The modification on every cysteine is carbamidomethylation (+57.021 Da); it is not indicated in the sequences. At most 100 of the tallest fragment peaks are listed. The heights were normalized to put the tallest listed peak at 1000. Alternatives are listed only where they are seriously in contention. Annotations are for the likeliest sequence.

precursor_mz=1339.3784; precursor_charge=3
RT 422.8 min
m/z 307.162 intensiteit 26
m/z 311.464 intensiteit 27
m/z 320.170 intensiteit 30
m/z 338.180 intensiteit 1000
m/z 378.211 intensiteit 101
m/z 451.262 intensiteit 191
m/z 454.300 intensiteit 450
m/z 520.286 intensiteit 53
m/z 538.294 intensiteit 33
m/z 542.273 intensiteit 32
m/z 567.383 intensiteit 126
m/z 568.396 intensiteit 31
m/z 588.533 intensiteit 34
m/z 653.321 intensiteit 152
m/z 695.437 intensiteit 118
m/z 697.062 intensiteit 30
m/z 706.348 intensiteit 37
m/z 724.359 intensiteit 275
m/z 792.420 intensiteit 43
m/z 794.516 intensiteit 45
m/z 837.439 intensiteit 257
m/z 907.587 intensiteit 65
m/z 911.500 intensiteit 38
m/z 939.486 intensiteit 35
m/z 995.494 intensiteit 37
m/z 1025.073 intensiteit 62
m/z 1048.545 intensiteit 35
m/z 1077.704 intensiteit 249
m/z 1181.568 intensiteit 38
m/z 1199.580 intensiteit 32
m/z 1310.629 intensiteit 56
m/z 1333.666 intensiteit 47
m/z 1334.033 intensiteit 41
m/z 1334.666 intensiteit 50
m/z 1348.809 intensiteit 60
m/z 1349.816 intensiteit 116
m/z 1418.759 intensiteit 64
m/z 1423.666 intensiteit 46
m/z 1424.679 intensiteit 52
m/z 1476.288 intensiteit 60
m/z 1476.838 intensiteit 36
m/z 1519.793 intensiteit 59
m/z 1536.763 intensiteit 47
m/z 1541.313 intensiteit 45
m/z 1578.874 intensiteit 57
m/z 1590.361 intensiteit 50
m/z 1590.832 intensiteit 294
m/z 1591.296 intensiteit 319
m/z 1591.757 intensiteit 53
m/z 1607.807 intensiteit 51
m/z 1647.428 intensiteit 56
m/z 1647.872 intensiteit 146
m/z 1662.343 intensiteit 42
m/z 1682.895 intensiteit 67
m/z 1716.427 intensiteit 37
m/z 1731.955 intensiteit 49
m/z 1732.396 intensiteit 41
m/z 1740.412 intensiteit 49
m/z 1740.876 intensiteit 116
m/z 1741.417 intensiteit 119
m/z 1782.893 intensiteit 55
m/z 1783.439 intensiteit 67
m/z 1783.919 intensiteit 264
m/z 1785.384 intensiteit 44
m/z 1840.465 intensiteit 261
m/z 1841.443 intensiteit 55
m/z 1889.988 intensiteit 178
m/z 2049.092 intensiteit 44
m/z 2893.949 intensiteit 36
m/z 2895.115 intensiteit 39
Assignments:
ion	m/z
b3-18	320.170
b3	338.180
b4	451.262
y4	454.300
b5-18	520.286
b5	538.294
y5	567.383
b6	653.321
y6	695.437
b7-18	706.348
b7	724.359
y7	794.516
b8	837.439
y8	907.587
b10-18	1048.545
y10	1077.704
b11	1181.568
b12	1310.629
b24^2	1334.666
y13	1348.809
b14-17	1519.793
b14	1536.763
y15	1578.874
y29^2	1590.361
b15-17	1590.832
b15	1607.807
y33^2	1783.439
Proposed peptides:
#1 THVLSDAITQDELLAFVDNLNKDDGVDGILVQLPLPK	near certain, 99%
Modifications: none
Molecular formula: C179H291N45O59
Monoisotopic mass: 4015.1154 Da
Explained intensity: 56%
Bond coverage: 18 of 36
Observed mass: 4015.113 Da
Residues the ladder does not order: T1-V3, T9-D11, F16-K22, G25-D27, G28-I29, P34-K37

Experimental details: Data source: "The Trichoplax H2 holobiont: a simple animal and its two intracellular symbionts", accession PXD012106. Species: Trichoplax sp. H2. The sample: material: whole animals. Proteolysis: trypsin. For these measurements the instrument was Q Exactive and fragmentation was done by HCD.